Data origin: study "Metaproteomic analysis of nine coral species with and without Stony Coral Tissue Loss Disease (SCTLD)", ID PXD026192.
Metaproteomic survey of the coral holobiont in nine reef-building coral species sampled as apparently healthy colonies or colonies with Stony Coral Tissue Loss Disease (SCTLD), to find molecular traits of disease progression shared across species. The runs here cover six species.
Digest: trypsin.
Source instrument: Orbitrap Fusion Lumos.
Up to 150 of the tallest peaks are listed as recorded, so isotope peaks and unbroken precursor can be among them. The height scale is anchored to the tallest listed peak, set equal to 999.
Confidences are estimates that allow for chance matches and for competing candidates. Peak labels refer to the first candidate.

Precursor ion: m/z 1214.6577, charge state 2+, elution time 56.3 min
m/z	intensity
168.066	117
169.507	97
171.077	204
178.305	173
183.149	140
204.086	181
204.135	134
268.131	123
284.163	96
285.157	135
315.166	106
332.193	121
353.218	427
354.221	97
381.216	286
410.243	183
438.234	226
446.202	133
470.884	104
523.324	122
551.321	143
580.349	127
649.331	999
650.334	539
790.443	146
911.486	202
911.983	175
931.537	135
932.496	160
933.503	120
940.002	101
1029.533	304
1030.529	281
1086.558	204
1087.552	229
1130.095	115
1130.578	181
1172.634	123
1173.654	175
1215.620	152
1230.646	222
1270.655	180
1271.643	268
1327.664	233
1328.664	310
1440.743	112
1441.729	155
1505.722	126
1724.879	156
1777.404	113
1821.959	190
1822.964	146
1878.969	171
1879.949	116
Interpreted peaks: y2 +GK (204.135) | y3 +Q (332.193) | y6 +P[+15.9949]GF (649.331) | y9 +P[+15.9949]GL (932.496) | y10 +P (1029.533) | y11 +G (1086.558) | y13 +P[+15.9949]A (1270.655) | y14 +G (1327.664) | y15 +L (1440.743) | b3 +GLP[+15.9949] (284.163) | b5 +GP (438.234) | b6 +I (551.321) | y3-NH3 (315.166) | a5 (410.243) | a6 (523.324) | int(P[+15.9949]GP) (268.131) | int(LP[+15.9949]GP) (381.216) | int(P[+15.9949]GFQ) (446.202) | y6 M+1 (650.334) | y9 M+1 (933.503) | y10 M+1 (1030.529) | y11 M+1 (1087.552) | y14 M+1 (1328.664)
Possible sequences:
* GLP[+15.9949]GPIGPP[+15.9949]GLLGP[+15.9949]AGPP[+15.9949]GLP[+15.9949]GFQGK (prob. 35%)